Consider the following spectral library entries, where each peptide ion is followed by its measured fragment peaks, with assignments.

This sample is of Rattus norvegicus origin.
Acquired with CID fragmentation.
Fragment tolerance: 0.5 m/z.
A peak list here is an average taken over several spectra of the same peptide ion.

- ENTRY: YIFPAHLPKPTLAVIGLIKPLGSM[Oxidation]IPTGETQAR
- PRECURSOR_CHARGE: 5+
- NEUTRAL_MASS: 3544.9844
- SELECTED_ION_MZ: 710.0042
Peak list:
421.4|148 430.4|283 [y8^2] 475.4|20 [y4] 486.9|24 501.0|93 604.4|20 611.8|28 618.5|32
624.0|30 630.3|22 640.3|233 641.5|24 644.7|57 649.2|44 651.6|48 655.4|23
656.6|51 657.7|20 659.7|32 661.3|95 [y6] 662.2|25 [y6 M+1] 665.9|99 666.7|31 670.1|48
672.9|162 674.3|28 683.9|24 684.7|20 687.6|31 688.5|53 691.5|34 692.4|42
693.4|30 694.1|36 695.2|76 696.1|23 697.1|58 698.1|32 699.3|43 699.9|85 [y20^3]
700.8|45 701.4|22 743.3|44 761.7|21 762.3|45 [y7] 764.2|107 764.9|44 772.4|70
774.9|40 775.6|24 777.4|57 780.9|24 781.2|33 794.4|30 797.7|27 799.6|39
804.2|58 805.2|21 809.9|49 814.1|243 821.3|25 823.4|21 825.8|26 826.3|80
827.7|20 831.7|66 835.3|21 836.0|34 836.8|43 841.4|167 [y8-18] 842.4|57 843.8|44
844.5|30 845.5|27 851.4|158 [b16-18^2 or b16-17^2] 851.9|70 853.3|363 859.2|1000 [y8 or b24^3] 860.4|161 861.5|44
863.6|24 869.5|37 887.2|79 888.0|31 890.6|43 893.2|52 896.6|216 897.1|329
913.5|20 916.5|51 917.2|60 973.3|135 [b18^2] 974.3|56 1000.4|79 1001.5|59 1002.6|19
1037.1|49 1206.4|23 1287.9|47 1288.8|26
//
Reliability: almost certain

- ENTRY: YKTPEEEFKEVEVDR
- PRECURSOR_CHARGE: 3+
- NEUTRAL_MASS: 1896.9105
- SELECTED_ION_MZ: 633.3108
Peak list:
247.2|23 274.2|16 275.3|14 292.2|101 [b2] 293.1|17 304.3|10 331.2|44 357.2|11
375.2|68 376.2|13 389.3|25 [y3] 393.3|37 [b3] 511.5|114 [y8^2] 512.4|18 518.3|33 [y4] 550.1|13
560.1|10 566.9|21 567.9|11 571.8|23 573.3|17 574.4|13 576.1|30 577.0|10
579.2|30 580.0|16 581.1|12 582.3|10 589.9|13 597.4|33 598.3|25 599.0|15
601.5|12 602.8|22 604.2|17 606.3|32 607.2|23 608.0|10 611.4|34 612.8|101
614.2|36 615.3|23 616.1|23 617.4|53 [y5] 618.4|31 619.2|41 620.7|19 621.4|47
622.4|58 623.6|49 624.4|18 640.6|16 669.6|11 679.4|13 681.8|16 683.0|11
691.2|12 695.6|14 697.0|10 705.1|18 728.4|14 730.4|12 731.1|17 735.8|10
742.9|23 744.5|17 746.4|73 [y6] 747.5|31 [y6 M+1] 753.6|817 [y12^2] 754.5|159 755.7|19 761.5|12
765.0|10 767.2|13 767.9|15 773.5|196 782.1|43 783.1|15 786.3|14 795.1|205 [y13-18^2]
796.1|46 804.2|1000 [y13^2] 805.1|226 853.7|41 854.4|15 857.2|12 859.5|30 860.5|16
862.6|30 [b14^2] 863.2|30 868.3|15 873.9|11 877.2|14 1006.6|12
//
Reliability: almost certain